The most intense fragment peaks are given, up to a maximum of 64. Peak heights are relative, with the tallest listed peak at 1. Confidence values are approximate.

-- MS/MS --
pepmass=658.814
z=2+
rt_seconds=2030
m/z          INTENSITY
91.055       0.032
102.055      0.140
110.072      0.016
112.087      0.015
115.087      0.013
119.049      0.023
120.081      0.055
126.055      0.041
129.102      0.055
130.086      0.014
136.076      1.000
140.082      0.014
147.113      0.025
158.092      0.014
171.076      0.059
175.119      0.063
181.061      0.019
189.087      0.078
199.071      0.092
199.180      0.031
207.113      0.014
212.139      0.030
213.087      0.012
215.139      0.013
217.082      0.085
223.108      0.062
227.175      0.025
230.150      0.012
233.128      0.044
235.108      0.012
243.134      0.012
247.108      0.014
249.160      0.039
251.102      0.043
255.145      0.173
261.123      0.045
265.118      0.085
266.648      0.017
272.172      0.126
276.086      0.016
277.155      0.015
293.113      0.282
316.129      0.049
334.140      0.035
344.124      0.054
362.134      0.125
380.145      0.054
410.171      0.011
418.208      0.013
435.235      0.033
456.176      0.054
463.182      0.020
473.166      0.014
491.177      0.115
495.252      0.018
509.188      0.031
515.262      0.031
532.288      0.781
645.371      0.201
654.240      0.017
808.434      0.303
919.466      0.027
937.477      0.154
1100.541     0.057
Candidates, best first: {"ESYEYIPYPR": "99%"}
Chemical formula: C62H85N13O19
Calculated mass: 1315.6085 Da
Backbone bonds with an ion: 8 of 9
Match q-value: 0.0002
Source protein: TldD protein (tldD, B5Y9Y2)
Location: 334-343
Organism: Coprothermobacter proteolyticus
Neutral mass: 1315.613 Da
Order not shown by the fragments: E1-S2
Fragment ions: 136.076: imm. Y, 532.288: y4, 808.434: y6, 293.113: int. YE, 645.371: y5, 255.145: y2-17, 937.477: y7, 102.055: a1, 272.172: y2, 362.134: b3-18, 491.177: b4-18, 199.071: b2-18, 265.118: int. YE-28, 217.082: b2, 189.087: a2, 175.119: y1, 223.108: int. SY-28, 1100.541: y8, 380.145: b3, 456.176: int. YEY, 261.123: int. PY, 233.128: int. PY-28, 251.102: int. SY, 249.160: int. YI-28, 435.235: y3, 509.188: b4, 515.262: y4-17, 919.466: y7-18, 654.240: b5-18, 277.155: int. YI, 112.087: imm. R-17, 158.092: y1-17, 418.208: y3-17

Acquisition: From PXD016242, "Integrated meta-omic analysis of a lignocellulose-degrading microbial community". Experimental condition: organism: SEM1b microbial consortium (Ruminiclostridium thermocellum, Coprothermobacter proteolyticus, Methanothermobacter thermautotrophicus and others); material: cells from culture; medium: spruce cellulose medium; time: 23 h. The protease here was trypsin. Precursors were fragmented using HCD; instrument: Q Exactive.